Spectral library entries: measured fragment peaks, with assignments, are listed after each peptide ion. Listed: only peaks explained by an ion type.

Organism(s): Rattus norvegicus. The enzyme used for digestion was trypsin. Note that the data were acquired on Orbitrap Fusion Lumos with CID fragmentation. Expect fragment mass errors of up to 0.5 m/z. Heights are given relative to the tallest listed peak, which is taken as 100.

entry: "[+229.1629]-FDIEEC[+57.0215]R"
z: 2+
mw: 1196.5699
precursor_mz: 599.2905
ms2:
  318.12: 10  # y2-NH3
  335.18: 68  # y2
  349.22: 4  # a1
  377.27: 9  # b1
  464.15: 25  # y3
  492.22: 75  # b2
  577.24: 6  # a3
  590.36: 43  # precursor-H2O 2+
  593.18: 23  # y4
  605.34: 7  # b3
  706.33: 71  # y5
  734.37: 48  # b4
  735.37: 6  # b4 M+1
  821.27: 13  # y6
  835.44: 12  # a5
  863.40: 100  # b5
  864.28: 5  # b5 M+1
  995.42: 5  # a6
  1023.46: 11  # b6
Confidence: confident

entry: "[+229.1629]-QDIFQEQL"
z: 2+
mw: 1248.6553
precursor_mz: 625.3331
ms2:
  260.13: 7  # y2
  372.18: 9  # y3-NH3
  517.22: 12  # y4
  586.32: 40  # b3
  587.43: 8  # b3 M+1
  616.34: 100  # precursor-H2O 2+
  664.38: 13  # y5
  733.38: 33  # b4
  861.51: 62  # b5
  990.51: 29  # b6
Confidence: fairly confident

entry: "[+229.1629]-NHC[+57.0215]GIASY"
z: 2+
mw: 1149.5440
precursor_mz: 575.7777
ms2:
  182.09: 5  # y1
  269.12: 7  # y2
  349.64: 20  # b4 2+
  395.32: 12  # y7-H2O 2+
  406.23: 66  # b5 2+
  441.74: 100  # b6 2+
  481.32: 25  # b2
  485.26: 58  # b7 2+
  566.90: 70  # precursor-H2O 2+
  641.32: 13  # b3
  670.35: 10  # y6
  698.37: 5  # b4
  793.42: 10  # b5-H2O
  811.40: 28  # b5
  882.43: 11  # b6
Confidence: confident

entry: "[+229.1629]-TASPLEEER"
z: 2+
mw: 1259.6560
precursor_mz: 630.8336
ms2:
  304.11: 36  # y2
  402.19: 12  # b2
  433.10: 15  # y3
  489.21: 22  # b3
  621.69: 100  # precursor-H2O 2+
  699.44: 21  # b5
  772.34: 21  # y6
  828.42: 37  # b6
  929.42: 8  # a7
  930.41: 15  # y8
  957.48: 56  # b7
  1086.55: 25  # b8
Confidence: confident

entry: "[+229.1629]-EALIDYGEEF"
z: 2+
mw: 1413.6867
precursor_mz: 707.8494
ms2:
  277.18: 17  # y2-H2O
  295.18: 12  # y2
  463.21: 6  # y4-H2O
  481.19: 21  # y4
  543.32: 14  # b3
  644.27: 26  # y5
  656.41: 71  # b4
  698.98: 66  # precursor-H2O 2+
  759.28: 40  # y6
  771.47: 42  # b5
  872.38: 7  # y7
  934.55: 100  # b6
  935.50: 6  # b6 M+1
  991.51: 22  # b7
  1120.59: 63  # b8
  1249.69: 16  # b9
Confidence: confident